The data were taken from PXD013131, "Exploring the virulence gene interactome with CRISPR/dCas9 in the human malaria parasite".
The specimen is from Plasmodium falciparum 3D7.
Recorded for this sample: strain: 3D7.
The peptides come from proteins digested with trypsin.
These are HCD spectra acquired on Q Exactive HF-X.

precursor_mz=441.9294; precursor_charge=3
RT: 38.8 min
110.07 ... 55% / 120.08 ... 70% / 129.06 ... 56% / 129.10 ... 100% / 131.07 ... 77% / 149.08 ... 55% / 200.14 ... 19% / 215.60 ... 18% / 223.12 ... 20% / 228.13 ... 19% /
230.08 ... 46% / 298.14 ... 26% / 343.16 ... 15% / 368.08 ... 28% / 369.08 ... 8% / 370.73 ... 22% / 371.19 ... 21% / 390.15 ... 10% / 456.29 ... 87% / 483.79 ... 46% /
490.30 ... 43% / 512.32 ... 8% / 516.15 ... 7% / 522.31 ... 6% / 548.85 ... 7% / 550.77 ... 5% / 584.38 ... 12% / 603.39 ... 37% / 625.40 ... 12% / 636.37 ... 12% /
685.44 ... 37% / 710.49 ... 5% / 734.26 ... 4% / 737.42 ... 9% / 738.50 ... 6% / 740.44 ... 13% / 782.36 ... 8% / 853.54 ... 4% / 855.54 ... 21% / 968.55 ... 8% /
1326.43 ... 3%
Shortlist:
* KNLDIHLTTLR: confident, 99%
Calculated monoisotopic mass: 1322.7670 Da; Backbone bonds with an ion: 5 of 10; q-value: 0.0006; Taxon: Plasmodium falciparum; Order not fixed by the main ion series: K1-L3, T8-R11
Annotated peaks: 110.07 -> imm(H) | 490.30 -> y4 | 603.39 -> y5 | 370.73 -> y6(2+) | 740.44 -> y6 | 968.55 -> y8 | 853.54 -> y7